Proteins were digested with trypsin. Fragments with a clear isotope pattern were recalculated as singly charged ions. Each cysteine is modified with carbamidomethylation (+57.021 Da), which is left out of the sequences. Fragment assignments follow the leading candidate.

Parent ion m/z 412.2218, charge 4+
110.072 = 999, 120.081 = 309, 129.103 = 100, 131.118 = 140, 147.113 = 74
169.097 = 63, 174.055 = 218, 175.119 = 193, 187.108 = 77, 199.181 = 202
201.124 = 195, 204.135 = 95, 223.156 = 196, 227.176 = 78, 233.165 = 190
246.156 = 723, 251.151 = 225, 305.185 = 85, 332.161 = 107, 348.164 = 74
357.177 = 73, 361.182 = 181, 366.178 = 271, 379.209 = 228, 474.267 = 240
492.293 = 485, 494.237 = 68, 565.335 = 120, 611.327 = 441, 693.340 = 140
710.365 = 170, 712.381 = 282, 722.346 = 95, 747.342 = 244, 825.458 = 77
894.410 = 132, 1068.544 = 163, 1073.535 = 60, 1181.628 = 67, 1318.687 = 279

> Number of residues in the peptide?
Residue count: 14.

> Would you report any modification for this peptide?
No reportable modification.

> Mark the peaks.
{"110.07": "immonium H", "175.12": "y1", "187.11": "a2", "223.16": "int. LH-CO", "246.16": "y2", "251.15": "int. LH", "357.18": "int. INE", "361.18": "y3", "366.18": "int. DLH", "474.27": "y4", "494.24": "int. HINE", "611.33": "y5", "712.38": "y6", "825.46": "y7", "1068.54": "y9", "1181.63": "y10", "1318.69": "y11"}

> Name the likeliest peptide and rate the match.
VDLHINELTHLDAR
Probability: 99%

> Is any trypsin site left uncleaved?
None were missed.